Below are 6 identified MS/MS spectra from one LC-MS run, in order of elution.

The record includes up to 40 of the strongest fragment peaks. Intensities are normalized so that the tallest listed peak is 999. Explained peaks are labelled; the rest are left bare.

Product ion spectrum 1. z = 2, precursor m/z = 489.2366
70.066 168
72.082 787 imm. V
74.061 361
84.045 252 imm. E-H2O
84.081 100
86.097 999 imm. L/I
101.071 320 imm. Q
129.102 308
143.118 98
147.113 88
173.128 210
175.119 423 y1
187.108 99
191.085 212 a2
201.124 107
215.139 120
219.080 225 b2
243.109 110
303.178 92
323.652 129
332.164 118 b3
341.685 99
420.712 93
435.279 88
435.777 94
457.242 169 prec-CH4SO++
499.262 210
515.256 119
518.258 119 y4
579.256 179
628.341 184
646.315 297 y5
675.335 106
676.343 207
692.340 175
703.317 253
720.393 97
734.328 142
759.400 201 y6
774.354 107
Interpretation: M[Oxidation]ALQEVDR
Match confidence: probable, 90%
Modified residues: oxidation on M1
Observed mass: 976.459 Da

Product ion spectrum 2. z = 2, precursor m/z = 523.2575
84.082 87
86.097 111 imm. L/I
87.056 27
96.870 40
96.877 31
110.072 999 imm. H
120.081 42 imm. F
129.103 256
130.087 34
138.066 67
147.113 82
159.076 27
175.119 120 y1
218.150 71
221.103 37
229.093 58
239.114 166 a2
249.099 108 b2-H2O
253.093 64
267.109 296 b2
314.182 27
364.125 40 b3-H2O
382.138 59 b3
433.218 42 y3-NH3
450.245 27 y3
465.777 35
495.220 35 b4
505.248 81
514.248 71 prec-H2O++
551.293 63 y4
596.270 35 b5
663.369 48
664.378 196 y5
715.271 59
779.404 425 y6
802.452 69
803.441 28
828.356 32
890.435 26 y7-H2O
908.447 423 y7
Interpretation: HEDLTFQR
Match confidence: confident, 99%
Modified residues: none
Observed mass: 1044.500 Da

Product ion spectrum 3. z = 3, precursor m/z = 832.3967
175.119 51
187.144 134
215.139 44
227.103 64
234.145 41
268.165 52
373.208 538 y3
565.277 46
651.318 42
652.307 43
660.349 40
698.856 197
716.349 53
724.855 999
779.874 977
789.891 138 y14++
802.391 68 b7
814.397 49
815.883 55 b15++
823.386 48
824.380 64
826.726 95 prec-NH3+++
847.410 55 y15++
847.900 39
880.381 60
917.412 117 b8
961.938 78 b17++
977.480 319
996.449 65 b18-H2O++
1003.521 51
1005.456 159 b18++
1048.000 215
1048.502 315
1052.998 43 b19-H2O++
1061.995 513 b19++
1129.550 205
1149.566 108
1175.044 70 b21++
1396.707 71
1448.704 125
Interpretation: RVQTAMDDGATRQEAYESIPEK
Match confidence: probable, 90%
Modified residues: none
Observed mass: 2494.168 Da

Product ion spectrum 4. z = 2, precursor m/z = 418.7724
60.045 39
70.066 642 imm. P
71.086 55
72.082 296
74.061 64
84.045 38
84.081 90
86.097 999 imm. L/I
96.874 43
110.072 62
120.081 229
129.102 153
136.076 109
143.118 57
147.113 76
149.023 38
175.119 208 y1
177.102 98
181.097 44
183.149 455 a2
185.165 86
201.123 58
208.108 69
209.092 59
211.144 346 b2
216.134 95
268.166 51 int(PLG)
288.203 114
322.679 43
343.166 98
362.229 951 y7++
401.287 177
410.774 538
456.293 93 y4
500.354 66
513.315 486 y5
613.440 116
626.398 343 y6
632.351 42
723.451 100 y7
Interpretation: LPLGPLAR
Match confidence: confident, 98%
Modified residues: none
Observed mass: 835.530 Da

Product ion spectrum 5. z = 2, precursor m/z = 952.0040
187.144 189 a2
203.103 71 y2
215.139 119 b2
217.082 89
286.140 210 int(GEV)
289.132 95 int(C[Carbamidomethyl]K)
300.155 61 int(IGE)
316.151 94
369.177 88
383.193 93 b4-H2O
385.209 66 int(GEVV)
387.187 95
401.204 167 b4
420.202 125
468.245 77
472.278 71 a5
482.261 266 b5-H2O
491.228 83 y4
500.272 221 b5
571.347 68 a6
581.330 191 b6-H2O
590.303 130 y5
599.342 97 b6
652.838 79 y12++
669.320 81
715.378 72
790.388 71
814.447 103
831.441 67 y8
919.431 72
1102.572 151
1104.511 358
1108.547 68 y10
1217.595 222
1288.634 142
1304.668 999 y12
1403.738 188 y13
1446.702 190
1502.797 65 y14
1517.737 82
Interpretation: TIGEVVPVNYGALVC[Carbamidomethyl]KPS
Match confidence: confident, 99%
Modified residues: carbamidomethylation on C15
Observed mass: 1901.993 Da
Probably co-isolated: SEVAAGTALGQEAEAVMNR (2+, m/z 952.46): 217.082 is b2, 316.151 is b3, 387.187 is b4, 420.202 is y3, 790.388 is y7, 919.431 is y8, 1104.511 is y10, 1217.595 is y11, 1288.634 is y12, 1446.702 is y14, 1517.737 is y15

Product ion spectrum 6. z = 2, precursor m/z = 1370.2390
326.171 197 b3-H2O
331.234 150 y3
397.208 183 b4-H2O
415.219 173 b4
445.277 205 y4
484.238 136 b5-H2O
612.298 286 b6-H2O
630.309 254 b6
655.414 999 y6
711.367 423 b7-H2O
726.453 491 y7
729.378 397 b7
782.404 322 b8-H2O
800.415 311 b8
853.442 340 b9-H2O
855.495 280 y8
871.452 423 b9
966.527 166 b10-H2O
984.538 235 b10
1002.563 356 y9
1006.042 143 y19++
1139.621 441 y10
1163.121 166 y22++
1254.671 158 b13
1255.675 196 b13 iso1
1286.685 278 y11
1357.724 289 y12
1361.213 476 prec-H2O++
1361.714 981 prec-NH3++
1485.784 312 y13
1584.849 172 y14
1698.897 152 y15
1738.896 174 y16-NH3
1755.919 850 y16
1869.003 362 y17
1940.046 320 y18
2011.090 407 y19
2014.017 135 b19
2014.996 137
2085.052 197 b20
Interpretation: ETLASQVAALGNVQAFHFEAPLNALK
Match confidence: probable, 90%
Modified residues: none
Observed mass: 2738.463 Da

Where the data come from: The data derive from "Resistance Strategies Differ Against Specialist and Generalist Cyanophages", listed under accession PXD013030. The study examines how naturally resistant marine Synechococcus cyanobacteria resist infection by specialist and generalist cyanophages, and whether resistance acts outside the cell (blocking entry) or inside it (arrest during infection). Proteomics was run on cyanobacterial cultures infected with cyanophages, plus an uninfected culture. Sample details: organism: Synechococcus; treatment: cyanophage infection. Protease: trypsin. Acquired on Q Exactive with HCD.